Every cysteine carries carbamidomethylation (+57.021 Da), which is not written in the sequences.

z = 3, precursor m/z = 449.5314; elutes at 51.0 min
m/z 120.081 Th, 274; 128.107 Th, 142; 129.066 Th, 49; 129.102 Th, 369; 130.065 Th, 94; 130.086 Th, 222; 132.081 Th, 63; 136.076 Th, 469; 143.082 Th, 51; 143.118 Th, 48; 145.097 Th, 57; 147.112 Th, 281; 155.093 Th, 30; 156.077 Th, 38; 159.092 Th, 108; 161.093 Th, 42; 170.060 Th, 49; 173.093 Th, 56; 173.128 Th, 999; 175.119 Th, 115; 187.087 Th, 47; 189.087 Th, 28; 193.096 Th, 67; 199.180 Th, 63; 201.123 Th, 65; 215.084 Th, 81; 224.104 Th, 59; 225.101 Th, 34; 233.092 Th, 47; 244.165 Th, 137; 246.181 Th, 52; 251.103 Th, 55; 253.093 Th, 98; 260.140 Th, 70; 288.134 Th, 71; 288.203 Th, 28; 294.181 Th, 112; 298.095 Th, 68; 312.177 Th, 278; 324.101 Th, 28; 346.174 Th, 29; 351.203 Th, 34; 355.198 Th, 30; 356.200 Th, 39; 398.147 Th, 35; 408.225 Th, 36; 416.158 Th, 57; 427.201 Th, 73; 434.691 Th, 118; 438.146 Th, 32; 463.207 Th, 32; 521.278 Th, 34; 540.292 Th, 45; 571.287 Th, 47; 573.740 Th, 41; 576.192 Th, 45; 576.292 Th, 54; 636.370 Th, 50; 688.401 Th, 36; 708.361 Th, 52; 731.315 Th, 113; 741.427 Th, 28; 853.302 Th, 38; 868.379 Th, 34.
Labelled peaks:
120.081	F immonium
129.102	y1-H2O
130.086	y1-NH3
136.076	Y immonium
147.112	y1
173.128	a2
201.123	b2
253.093	int DH
294.181	y2
298.095	int HC
324.101	int CY
346.174	b3-H2O
408.225	y3
416.158	int YDH
434.691	y6 2+
438.146	int CYN
571.287	y4
573.740	y8 2+
731.315	y5
868.379	y6
Top candidate: SIYDHCYNFK
Est. probability: 0.99
Monoisotopic mass: 1345.5761 Da; Precursor mass error: -2.8 ppm; Explained intensity: 57%; Backbone bonds with an ion: 7 of 9; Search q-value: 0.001; Order not shown by the fragments: S1-I2, Y3-D4

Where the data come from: Conditions of this sample: organism: Clostridium kluyveri-dominated enrichment culture; material: cell pellet; medium: mineral medium. Enzyme used for proteolysis: trypsin. Note that the data were acquired on Q Exactive with HCD fragmentation.